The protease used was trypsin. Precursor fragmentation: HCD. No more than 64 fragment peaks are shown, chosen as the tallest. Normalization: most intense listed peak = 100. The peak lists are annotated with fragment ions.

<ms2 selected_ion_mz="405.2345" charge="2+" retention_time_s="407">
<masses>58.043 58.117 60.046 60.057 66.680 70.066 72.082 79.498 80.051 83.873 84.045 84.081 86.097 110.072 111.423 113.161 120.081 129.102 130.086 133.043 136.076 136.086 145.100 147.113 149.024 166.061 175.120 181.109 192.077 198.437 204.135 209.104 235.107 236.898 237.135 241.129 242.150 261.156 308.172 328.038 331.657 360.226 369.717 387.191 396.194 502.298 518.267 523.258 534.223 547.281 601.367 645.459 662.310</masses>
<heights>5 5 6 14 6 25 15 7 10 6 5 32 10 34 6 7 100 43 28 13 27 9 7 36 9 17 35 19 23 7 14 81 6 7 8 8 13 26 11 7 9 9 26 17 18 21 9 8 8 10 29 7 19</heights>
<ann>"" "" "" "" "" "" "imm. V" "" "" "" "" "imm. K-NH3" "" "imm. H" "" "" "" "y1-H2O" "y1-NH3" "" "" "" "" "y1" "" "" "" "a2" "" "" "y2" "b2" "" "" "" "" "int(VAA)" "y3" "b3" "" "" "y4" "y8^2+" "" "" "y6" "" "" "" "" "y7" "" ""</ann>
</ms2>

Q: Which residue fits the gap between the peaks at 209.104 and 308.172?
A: Observed difference: 99.068. Matching residue: valine (V). Residue mass: 99.068.

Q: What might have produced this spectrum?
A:
1. AHVAAVGGK | 0.99

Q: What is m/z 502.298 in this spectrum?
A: You are looking at y6 at m/z 502.298, which corresponds to the last 6 residues (AAVGGK), charge 1+.

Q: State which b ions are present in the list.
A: b2 and b3.